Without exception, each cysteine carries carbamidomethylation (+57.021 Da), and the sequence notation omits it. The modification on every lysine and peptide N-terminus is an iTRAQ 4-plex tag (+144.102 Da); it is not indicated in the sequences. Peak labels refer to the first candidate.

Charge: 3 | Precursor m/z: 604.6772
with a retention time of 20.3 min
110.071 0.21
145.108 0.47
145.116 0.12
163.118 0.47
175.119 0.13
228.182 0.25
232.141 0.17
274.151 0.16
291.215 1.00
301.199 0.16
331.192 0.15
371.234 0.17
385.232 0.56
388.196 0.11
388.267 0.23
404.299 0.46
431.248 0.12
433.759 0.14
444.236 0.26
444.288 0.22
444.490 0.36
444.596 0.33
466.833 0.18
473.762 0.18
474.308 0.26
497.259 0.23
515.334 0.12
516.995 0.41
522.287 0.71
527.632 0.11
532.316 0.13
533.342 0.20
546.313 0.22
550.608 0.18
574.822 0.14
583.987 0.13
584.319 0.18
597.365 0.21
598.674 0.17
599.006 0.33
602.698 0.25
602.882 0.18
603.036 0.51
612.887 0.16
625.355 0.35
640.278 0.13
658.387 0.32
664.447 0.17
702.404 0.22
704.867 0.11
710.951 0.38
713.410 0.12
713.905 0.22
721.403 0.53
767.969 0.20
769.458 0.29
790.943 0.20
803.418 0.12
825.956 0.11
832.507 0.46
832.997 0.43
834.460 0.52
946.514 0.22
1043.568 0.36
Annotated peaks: y1 +K 291.22, y2 +I 404.30, y3 +E 533.34, y5 +GM 721.40, y7 +PQ 946.51, y7^2+ 473.76, y8 +P 1043.57, y8^2+ 522.29, y9^2+ +K 658.39, y11^2+ +HQ 790.94, y11^3+ 527.63, b1 +S 232.14, b3 +HQ 497.26, b4 +K 769.46, b4^2+ 385.23, b5^2+ +P 433.76, b7^2+ +PQ 546.31, b8^2+ +G 574.82, b10^2+ +ME 704.87, y3-H2O 515.33, y10-H2O^2+ 713.41, y10-NH3^2+ 713.91, parent-H2O^3+ 598.67, parent-NH3^3+ 599.01, int(PPQGME) 640.28, immonium H 110.07, cleaved tag 145.11
Likeliest peptide: SHQKPPQGMEIK
P(correct): 99%
Other candidates: n/a
Calculated monoisotopic mass: 1811.0089 Da
Precursor error: +0.5 ppm
Backbone bonds with an ion: 9 of 11
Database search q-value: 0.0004
From protein: Phosphoacetylglucosamine mutase (PGM3, O95394)
Protein's organism: Homo sapiens
Order not shown by the fragments: H2-Q3, P6-Q7

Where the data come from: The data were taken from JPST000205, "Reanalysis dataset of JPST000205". Sample species: Homo sapiens. Sample conditions: strain: HCT116; material: cells; health: colorectal cancer; itraq mix: metastatic clone (116, 117) vs non-metastatic parent clone (114, 115). Cleaved with trypsin. Spectra were acquired on LTQ Orbitrap Velos.